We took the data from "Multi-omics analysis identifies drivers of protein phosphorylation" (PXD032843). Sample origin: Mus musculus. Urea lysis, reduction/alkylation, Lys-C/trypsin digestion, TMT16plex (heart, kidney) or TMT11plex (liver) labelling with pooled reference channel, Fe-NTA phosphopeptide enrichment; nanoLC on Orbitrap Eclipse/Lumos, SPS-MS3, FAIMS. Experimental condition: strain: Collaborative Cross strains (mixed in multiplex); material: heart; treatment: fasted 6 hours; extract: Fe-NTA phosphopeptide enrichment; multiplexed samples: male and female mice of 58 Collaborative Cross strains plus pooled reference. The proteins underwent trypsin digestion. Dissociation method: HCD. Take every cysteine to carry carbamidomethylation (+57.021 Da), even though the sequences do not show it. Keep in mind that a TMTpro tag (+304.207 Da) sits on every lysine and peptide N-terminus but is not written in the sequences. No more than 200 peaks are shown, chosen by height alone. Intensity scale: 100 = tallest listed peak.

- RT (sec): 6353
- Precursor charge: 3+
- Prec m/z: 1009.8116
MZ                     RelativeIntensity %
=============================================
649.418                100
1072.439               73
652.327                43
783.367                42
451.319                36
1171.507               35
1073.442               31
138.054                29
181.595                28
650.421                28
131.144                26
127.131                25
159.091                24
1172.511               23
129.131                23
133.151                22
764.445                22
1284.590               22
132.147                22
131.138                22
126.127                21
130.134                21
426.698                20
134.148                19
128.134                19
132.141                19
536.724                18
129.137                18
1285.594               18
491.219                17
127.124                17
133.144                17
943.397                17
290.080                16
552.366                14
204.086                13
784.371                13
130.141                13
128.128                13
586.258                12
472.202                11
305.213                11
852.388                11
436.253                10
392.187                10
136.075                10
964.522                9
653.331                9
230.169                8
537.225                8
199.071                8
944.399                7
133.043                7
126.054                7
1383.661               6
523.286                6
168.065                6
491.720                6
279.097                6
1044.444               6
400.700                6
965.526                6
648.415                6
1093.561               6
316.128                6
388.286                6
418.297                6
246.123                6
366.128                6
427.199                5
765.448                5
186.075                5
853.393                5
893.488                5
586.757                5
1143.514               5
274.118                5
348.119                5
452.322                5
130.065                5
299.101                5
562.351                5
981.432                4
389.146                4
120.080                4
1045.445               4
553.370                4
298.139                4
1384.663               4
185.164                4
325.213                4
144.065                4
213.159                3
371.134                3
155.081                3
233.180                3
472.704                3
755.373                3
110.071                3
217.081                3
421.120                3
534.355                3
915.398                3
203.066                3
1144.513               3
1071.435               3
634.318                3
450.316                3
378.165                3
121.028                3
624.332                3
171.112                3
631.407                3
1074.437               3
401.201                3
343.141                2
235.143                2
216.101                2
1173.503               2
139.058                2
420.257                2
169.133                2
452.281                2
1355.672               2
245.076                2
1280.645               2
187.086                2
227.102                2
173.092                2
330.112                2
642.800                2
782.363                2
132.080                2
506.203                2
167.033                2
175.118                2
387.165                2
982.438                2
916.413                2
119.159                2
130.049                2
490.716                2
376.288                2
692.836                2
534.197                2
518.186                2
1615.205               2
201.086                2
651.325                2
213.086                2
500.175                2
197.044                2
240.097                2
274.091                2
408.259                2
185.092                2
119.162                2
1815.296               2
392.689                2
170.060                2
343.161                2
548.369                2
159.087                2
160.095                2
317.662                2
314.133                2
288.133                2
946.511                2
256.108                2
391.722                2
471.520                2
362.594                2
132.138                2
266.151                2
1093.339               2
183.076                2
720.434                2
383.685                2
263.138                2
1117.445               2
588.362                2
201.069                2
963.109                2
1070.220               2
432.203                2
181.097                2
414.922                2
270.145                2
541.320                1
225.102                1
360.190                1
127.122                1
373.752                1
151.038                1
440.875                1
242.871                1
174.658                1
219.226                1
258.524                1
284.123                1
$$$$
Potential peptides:
- MSEMCEVLVYDSWEAEDPTK - almost certain
Mods: only the fixed ones
Monoisotopic mass: 3026.4208 Da
Precursor mass error: -2.6 ppm
Intensity explained: 73%
Bonds covered: 16 of 19
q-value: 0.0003
Protein match: NADH dehydrogenase [ubiquinone] 1 alpha subcomplex subunit 10, mitochondrial (Ndufa10, Q99LC3)
Observed mass: 3026.413 Da
Order taken from the database: Y10-W13
Assigned peaks: reporter ion (126.127) | reporter ion (127.122) | reporter ion (127.124) | reporter ion (127.131) | reporter ion (128.128) | reporter ion (128.134) | reporter ion (129.131) | reporter ion (129.137) | reporter ion (130.134) | reporter ion (130.141) | reporter ion (131.138) | reporter ion (131.144) | reporter ion (132.138) | reporter ion (132.141) | reporter ion (132.147) | imm(C(cam)) (133.043) | reporter ion (133.144) | reporter ion (133.151) | reporter ion (134.148) | imm(Y) (136.075) | imm(W) (159.091) | imm(W) iso1 (160.095) | int(EA-CO) (173.092) | int(EA-H2O) (183.076) | int(DP-CO) (185.092) | int(VL-CO) (185.164) | int(SE-H2O) (199.071) | int(EA) (201.086) | int(DS) (203.066) | int(DP) (213.086) | int(VL) (213.159) | int(SE) (217.081) | int(VY-CO) (235.143) | int(ED) (245.076) | int(SW-CO) (246.123) | int(SW-H2O) (256.108) | int(VY) (263.138) | int(SW) (274.118) | int(YD) (279.097) | int(WE-CO) (288.133) | int(CE) (290.080) | tag ion (305.213) | int(DPT) (314.133) | int(WE) (316.128) | y3^2 (325.213) | int(SEM-H2O) (330.112) | int(SEM) (348.119) | int(YDS) (366.128) | int(CEV-H2O) (371.134) | int(VYD) (378.165) | int(WEA) (387.165) | int(CEV) (389.146) | a1 (408.259) | int(EMC) (421.120) | b1 (436.253) | y1 (451.319) | y1 iso1 (452.322) | int(DSWE) (518.186) | b2 (523.286) | y2-H2O (534.355) | y2 (552.366) | y2 iso1 (553.370) | a3 (624.332) | y3-H2O (631.407) | b3-H2O (634.318) | y3 (649.418) | y3 iso1 (650.421) | b3 (652.327) | b3 iso1 (653.331) | a4 (755.373) | y4 (764.445) | y4 iso1 (765.448) | b4 (783.367) | b4 iso1 (784.371) | y5 (893.488) | a5 (915.398) | b5 (943.397) | b5 iso1 (944.399) | y6-H2O (946.511) | y6 (964.522) | y6 iso1 (965.526) | a6 (1044.444) | a6 iso1 (1045.445) | b6 (1072.439) | b6 iso1 (1073.442) | b6 iso2 (1074.437) | y7 (1093.561) | a7 (1143.514) | a7 iso1 (1144.513) | b7 (1171.507) | b7 iso1 (1172.511) | b8 (1284.590) | b8 iso1 (1285.594) | a9 (1355.672) | b9 (1383.661) | b9 iso1 (1384.663)